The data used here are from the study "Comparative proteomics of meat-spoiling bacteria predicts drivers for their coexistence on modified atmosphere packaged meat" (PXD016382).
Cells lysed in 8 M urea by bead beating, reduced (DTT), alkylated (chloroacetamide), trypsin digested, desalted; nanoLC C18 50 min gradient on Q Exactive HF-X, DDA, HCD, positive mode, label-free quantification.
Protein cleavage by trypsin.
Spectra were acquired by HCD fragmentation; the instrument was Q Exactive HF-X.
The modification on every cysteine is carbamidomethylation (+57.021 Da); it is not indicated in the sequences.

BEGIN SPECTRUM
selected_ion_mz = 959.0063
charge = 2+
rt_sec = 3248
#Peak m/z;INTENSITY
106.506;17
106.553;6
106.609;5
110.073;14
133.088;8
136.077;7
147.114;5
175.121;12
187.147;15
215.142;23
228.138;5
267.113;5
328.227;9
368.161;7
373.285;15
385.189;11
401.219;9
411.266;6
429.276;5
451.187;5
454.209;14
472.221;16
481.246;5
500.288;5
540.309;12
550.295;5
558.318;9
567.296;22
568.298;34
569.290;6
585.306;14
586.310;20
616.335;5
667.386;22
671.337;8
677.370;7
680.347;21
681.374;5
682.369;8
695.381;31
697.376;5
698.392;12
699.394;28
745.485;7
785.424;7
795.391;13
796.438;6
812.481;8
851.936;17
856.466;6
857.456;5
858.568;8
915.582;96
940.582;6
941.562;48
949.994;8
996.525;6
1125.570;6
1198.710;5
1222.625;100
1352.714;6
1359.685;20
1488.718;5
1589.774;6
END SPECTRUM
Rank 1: TILTEHPEAEVFVFER (prob. 0.99)
Mods: none; Calculated mass: 1915.9680 Da; Mass error: +15.7 ppm; Matched intensity: 45%; Bonds covered: 10 of 15; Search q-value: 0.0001; From protein: FAD-dependent oxidoreductase (RAK27_07505, A0AAW9JV79); Organism: Carnobacterium maltaromaticum; Observed mass: 1915.998 Da; Residues the ladder does not order: T1-I2, A9-E10, F12-E15
Fragment matches: 110.073 immonium H, 175.121 y1+, 187.147 a2+, 215.142 b2+, 267.113 int. EH, 328.227 b3+, 368.161 int. TEH, 411.266 b4-H2O+, 429.276 b4+, 481.246 int. LTEH, 540.309 b5-H2O+, 558.318 b5+, 667.386 a6+, 671.337 y11-H2O++, 677.370 b6-H2O+, 680.347 y11++, 695.381 b6+, 697.376 y5+, 795.391 y13++, 796.438 y6+, 851.936 y14++, 949.994 p-H2O++, 996.525 y8+, 1125.570 y9+, 1222.625 y10+, 1359.685 y11+, 1488.718 y12+, 1589.774 y13+